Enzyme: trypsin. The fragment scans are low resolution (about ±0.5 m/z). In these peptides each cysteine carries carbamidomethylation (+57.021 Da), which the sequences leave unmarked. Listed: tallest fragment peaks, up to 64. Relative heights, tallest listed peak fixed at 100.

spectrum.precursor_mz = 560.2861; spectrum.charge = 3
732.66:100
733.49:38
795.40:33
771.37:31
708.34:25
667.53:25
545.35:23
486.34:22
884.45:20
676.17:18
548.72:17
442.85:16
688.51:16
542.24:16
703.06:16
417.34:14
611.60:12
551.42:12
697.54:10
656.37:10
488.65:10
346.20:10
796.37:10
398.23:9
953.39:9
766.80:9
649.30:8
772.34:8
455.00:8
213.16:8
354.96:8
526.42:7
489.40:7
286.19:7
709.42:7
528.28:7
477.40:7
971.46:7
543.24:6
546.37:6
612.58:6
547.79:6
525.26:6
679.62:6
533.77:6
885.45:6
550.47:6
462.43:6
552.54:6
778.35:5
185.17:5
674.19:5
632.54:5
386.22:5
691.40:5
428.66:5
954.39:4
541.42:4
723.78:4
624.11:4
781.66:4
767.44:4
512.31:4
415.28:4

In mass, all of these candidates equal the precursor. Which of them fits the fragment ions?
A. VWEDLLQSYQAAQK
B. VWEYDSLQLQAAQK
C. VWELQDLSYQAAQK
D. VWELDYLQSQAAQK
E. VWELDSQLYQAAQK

C, that is, VWELQDLSYQAAQK.

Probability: 98%
Matched peaks: {"b2": 286.19, "y3": 346.20, "y7^2": 398.23, "b3": 415.28, "y4": 417.34, "b7^2": 442.85, "y8^2": 455.00, "b8^2": 486.34, "y9^2": 512.31, "y5": 545.35, "y5 iso1": 546.37, "b5": 656.37, "b11^2": 667.53, "y12-18^2": 688.51, "y12^2": 697.54, "b12^2": 703.06, "y6": 708.34, "y6 iso1": 709.42, "b13^2": 766.80, "b6": 771.37, "b6 iso1": 772.34, "y7-17": 778.35, "y7": 795.40, "y7 iso1": 796.37, "b7": 884.45, "b7 iso1": 885.45, "b8": 971.46}